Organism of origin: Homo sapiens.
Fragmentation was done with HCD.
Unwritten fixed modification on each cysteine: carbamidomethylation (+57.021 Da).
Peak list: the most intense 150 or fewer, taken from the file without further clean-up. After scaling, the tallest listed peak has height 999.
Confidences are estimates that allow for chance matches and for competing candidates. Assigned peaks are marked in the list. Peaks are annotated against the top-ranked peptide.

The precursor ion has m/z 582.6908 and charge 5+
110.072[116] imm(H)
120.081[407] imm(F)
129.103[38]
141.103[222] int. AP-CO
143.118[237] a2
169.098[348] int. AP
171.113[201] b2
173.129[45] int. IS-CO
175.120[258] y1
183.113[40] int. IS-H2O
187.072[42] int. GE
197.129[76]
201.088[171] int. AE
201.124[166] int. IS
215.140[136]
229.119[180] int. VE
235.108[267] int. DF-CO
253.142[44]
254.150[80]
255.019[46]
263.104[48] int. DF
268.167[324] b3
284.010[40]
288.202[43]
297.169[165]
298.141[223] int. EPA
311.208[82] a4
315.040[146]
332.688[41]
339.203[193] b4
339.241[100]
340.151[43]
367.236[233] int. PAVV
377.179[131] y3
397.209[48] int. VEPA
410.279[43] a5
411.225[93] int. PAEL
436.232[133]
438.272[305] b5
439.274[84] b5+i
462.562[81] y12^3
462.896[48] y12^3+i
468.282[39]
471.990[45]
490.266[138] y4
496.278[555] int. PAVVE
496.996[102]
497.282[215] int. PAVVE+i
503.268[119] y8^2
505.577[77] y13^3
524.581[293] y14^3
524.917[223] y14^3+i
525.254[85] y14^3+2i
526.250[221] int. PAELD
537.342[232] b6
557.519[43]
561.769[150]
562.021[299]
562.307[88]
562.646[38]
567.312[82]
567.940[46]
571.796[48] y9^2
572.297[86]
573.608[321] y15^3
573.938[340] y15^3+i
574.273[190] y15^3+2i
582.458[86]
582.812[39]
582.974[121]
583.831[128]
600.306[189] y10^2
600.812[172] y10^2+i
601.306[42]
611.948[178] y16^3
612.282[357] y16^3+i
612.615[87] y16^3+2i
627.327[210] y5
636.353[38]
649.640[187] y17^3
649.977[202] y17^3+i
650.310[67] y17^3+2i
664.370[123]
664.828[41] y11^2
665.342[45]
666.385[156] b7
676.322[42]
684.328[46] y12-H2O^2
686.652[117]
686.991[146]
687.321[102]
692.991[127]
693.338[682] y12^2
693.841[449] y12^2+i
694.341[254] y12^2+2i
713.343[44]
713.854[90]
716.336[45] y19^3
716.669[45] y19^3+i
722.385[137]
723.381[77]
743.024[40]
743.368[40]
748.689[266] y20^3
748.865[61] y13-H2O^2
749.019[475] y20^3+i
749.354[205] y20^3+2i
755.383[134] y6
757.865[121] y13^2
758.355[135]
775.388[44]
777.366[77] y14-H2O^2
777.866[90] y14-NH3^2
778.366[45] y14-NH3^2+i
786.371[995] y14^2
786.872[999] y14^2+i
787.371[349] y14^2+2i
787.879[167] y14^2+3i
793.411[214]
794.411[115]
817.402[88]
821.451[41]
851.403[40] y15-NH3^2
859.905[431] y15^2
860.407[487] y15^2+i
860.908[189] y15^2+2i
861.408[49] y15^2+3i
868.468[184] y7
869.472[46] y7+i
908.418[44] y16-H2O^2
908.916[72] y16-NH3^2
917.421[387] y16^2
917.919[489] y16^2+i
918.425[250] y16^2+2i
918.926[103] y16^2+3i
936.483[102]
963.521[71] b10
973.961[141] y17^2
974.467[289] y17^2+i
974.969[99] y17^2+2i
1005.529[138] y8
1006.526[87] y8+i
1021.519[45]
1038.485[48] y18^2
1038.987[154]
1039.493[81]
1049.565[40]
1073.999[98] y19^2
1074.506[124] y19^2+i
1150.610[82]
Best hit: VAPAVVEPAELDFGEGEGHHLQHISDR [0.99]
Precursor error: +2.5 ppm
Share of listed intensity explained: 79%